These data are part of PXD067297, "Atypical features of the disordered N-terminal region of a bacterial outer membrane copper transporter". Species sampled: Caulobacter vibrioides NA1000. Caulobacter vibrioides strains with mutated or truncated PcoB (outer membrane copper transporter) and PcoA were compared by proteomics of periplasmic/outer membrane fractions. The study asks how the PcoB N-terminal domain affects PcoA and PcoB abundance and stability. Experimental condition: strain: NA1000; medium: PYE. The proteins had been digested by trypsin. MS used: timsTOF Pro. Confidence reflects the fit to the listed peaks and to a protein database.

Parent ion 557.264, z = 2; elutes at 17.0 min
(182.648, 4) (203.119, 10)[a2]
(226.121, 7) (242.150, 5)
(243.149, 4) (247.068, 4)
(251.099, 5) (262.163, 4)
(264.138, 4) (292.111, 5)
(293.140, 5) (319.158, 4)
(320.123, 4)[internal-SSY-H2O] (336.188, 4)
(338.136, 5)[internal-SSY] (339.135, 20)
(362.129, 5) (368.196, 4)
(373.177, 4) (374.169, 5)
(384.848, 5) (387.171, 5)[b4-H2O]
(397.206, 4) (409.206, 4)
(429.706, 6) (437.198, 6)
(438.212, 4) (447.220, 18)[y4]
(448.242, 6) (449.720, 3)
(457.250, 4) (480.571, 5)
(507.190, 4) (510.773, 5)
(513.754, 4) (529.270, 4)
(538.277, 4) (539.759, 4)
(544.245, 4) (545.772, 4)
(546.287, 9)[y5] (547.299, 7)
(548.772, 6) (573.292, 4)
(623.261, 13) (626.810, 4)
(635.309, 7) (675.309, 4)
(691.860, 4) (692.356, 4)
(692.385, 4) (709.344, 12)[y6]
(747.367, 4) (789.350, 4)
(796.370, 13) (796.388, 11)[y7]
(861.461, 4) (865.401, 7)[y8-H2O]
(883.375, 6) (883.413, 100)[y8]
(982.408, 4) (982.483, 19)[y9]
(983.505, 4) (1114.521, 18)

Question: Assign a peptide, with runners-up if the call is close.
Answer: MVSSYVGENK (0.99)

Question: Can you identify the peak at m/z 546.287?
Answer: The peak at m/z 546.287 is y5: the last 5 residues (VGENK), charge 1+.

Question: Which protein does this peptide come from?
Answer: Acetate/3-ketoacid CoA transferase, subunit A (CCNA_02488, A0A0H3CC87), residues 79 to 88 (shared; other genes: 1).

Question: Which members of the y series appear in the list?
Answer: y4, y5, y6, y7, y8 and y9.

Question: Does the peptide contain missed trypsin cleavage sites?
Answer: No.